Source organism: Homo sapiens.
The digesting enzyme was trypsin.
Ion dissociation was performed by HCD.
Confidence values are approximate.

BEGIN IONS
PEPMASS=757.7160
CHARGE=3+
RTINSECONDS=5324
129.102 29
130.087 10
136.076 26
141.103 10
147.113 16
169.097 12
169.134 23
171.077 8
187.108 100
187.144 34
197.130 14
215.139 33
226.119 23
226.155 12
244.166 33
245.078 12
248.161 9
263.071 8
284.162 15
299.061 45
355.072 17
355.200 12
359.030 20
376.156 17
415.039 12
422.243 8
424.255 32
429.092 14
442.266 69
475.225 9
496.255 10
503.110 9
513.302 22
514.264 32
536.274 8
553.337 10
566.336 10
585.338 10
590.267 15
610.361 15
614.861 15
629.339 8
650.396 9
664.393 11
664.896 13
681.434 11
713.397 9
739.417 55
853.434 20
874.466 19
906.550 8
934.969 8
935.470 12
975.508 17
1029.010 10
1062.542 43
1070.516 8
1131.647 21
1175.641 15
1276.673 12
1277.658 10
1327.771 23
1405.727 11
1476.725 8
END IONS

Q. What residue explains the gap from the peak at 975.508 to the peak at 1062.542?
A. The gap amounts to 87.034; the matching residue is serine (S) at residue mass 87.032.

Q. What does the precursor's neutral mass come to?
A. 2270.126 Da, calculated as (m/z − 1.00728) × 3.

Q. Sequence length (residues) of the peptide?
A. Peptide length = 22 residues.

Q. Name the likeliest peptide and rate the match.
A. LTSTYGATAETLSTSTTTHVTK
Reliability: almost certain

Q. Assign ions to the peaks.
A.
* 129.10 = y1-H2O
* 130.09 = y1-NH3
* 136.08 = immonium Y
* 147.11 = y1
* 187.14 = a2
* 197.13 = b2-H2O
* 215.14 = b2
* 248.16 = y2
* 284.16 = b3-H2O
* 585.34 = y5
* 853.43 = y17++
* 874.47 = y8
* 934.97 = y18++
* 935.47 = y18++ isotope
* 975.51 = y9
* 1029.01 = y20++
* 1062.54 = y10
* 1070.52 = y21-H2O++
* 1175.64 = y11
* 1276.67 = y12
* 1405.73 = y13

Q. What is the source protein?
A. Band 4.1-like protein 1 (EPB41L1, Q9H4G0), residues 792 to 813.

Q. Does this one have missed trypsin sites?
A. None present.